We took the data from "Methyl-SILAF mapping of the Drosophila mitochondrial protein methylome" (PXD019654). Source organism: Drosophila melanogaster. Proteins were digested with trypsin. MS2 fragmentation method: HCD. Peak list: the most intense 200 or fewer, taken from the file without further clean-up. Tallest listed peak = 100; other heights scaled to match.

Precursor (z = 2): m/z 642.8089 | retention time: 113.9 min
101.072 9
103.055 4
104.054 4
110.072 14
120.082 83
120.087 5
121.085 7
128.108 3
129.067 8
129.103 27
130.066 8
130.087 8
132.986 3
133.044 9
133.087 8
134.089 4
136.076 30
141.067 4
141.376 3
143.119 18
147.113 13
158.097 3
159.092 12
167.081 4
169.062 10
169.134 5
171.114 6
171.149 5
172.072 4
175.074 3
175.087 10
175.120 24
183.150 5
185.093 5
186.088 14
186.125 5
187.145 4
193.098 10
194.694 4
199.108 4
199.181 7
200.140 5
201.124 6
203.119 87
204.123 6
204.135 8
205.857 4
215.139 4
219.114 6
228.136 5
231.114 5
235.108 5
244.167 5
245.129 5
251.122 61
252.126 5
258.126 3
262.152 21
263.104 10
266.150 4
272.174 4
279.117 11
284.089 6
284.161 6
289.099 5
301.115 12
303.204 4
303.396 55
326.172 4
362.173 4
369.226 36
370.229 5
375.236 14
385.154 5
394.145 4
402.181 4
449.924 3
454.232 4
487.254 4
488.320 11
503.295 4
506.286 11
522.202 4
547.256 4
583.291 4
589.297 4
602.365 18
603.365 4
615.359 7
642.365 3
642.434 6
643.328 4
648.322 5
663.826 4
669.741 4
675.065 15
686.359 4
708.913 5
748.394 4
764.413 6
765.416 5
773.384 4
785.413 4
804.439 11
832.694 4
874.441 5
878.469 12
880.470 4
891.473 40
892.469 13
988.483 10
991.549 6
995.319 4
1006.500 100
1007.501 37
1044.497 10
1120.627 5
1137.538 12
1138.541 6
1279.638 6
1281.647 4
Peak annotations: 175.120: y1 | 262.152: y2 | 375.236: y3 | 488.320: y4 | 602.365: y5 | 804.439: y6 | 891.473: y7 | 1006.500: y8 | 1137.538: y9 | 279.117: b2 | 394.145: b3 | 245.129: y2-NH3 | 874.441: y7-NH3 | 988.483: y8-H2O | 251.122: a2 | 104.054: imm(M) | 120.082: imm(F) | 159.092: imm(W) | 121.085: imm(F) 13C | 252.126: a2 13C | 603.365: y5 13C | 892.469: y7 13C | 1007.501: y8 13C | 1138.541: y9 13C
ID: FMDSW(ox)NLISR [0.90]
Modifications: oxidation on W5
Elemental formula: C57H85N15O17S
Precursor mass error: +5.0 ppm
Bonds covered: 9 of 9
Protein: Mitochondrial import inner membrane translocase subunit (Dmel\CG34132, Q0E8V7)
Protein's organism: Drosophila melanogaster
Measured neutral mass: 1283.603 Da